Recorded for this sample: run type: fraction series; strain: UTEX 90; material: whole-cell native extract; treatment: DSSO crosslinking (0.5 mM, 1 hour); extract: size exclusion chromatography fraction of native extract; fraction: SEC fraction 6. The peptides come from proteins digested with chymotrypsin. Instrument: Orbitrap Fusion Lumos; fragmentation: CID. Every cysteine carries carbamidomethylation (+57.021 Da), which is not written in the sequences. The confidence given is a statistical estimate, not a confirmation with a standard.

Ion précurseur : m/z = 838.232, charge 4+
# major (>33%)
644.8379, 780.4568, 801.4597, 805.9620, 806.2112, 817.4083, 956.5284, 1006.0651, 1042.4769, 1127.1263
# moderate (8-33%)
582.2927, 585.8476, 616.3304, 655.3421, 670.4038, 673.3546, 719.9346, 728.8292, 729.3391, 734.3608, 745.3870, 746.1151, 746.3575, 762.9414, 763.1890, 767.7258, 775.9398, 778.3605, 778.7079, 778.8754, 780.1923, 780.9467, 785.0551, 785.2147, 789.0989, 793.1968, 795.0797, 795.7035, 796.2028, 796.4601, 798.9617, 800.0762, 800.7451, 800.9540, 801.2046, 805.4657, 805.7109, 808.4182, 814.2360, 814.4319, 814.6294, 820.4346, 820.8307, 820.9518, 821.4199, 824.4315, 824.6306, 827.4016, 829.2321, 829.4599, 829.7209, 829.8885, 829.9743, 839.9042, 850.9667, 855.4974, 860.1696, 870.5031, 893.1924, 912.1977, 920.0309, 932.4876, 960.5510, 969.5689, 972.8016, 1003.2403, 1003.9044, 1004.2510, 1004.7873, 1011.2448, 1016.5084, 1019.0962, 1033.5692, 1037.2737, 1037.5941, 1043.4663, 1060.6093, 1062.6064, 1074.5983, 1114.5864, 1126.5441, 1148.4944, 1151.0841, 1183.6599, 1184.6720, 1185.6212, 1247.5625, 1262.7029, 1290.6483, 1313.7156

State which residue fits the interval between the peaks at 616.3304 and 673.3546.
Observed difference: 57.0242. Matching residue: glycine (G). Residue mass: 57.0215.

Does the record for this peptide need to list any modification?
Nope.

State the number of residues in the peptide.
Residues: 33.

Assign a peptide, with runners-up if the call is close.
GIATKINKGTIEIVSDVVVVKAGERVGPSQATL
Assignment confidence: near certain

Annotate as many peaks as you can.
- 616.3304: y6+
- 655.3421: y7-H2O+
- 670.4038: b13++
- 673.3546: y7+
- 719.9346: b14++
- 746.1151: b22+++
- 795.7035: y31++++
- 805.9620: y16++
- 855.4974: y17++
- 860.1696: b25+++
- 870.5031: b17++
- 893.1924: b26+++
- 912.1977: b27+++
- 920.0309: b18++
- 956.5284: y19++
- 960.5510: y28+++
- 969.5689: b19++
- 1003.2403: y29+++
- 1006.0651: y20++
- 1019.0962: b20++
- 1060.6093: y31+++
- 1062.6064: y21++
- 1114.5864: y11+
- 1127.1263: y22++
- 1183.6599: y23++
- 1185.6212: y12+
- 1262.7029: y25++
- 1313.7156: y13+